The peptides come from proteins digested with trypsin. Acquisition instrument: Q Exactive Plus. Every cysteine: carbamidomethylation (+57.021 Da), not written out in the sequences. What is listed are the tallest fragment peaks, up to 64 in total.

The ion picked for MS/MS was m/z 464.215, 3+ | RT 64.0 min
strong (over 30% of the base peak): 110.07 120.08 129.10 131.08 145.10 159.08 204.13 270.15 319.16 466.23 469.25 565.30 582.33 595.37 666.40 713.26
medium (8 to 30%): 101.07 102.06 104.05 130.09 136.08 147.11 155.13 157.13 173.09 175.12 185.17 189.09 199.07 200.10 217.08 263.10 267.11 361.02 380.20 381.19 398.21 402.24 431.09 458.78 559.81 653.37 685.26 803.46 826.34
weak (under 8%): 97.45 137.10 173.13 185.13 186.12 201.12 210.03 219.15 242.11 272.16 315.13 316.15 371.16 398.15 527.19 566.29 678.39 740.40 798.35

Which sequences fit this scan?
{"MEHEGEIVFDGK": 0.99}

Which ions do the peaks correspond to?
immonium E 102.06
immonium M 104.05
immonium H 110.07
immonium F 120.08
y1-H2O 129.10
y1-NH3 130.09
y1 147.11
y2-H2O 186.12
y2 204.13
y3 319.16
b3 398.15
y4 466.23
b4 527.19
y5 565.30
y6 678.39
a6 685.26
b6 713.26
a7 798.35
b7 826.34